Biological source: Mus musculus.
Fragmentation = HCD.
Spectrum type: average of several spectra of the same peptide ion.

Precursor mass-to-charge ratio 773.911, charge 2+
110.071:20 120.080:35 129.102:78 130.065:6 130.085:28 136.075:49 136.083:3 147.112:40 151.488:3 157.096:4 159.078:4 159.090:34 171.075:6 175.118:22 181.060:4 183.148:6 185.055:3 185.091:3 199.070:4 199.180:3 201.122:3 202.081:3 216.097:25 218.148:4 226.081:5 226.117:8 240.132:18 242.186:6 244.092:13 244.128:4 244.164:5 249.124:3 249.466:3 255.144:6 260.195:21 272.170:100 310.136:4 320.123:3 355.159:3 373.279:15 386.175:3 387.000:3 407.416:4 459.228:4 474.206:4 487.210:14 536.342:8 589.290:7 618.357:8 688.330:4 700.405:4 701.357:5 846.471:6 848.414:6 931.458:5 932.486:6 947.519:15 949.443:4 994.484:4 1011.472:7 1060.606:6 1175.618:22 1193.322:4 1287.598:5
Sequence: NEKDLTFYYLIK
Match probability: 99%
Alternative assignments: none
Monoisotopic mass: 1545.8079 Da
Intensity explained: 54%
Species: Mus musculus
Order not fixed by the main ion series: N1-E2
Marked peaks:
m/z 120.080: F immonium
m/z 129.102: y1-H2O+
m/z 130.085: y1-NH3+
m/z 136.075: Y immonium
m/z 147.112: y1+
m/z 216.097: a2+
m/z 226.081: b2-H2O+
m/z 242.186: y2-H2O+
m/z 244.092: b2+
m/z 244.128: KD internal
m/z 249.124: TF internal
m/z 260.195: y2+
m/z 355.159: b3-NH3+
m/z 373.279: y3+
m/z 474.206: FYY internal
m/z 487.210: b4+
m/z 536.342: y4+
m/z 846.471: y6+
m/z 848.414: b7+
m/z 947.519: y7+
m/z 1011.472: b8+
m/z 1060.606: y8+
m/z 1175.618: y9+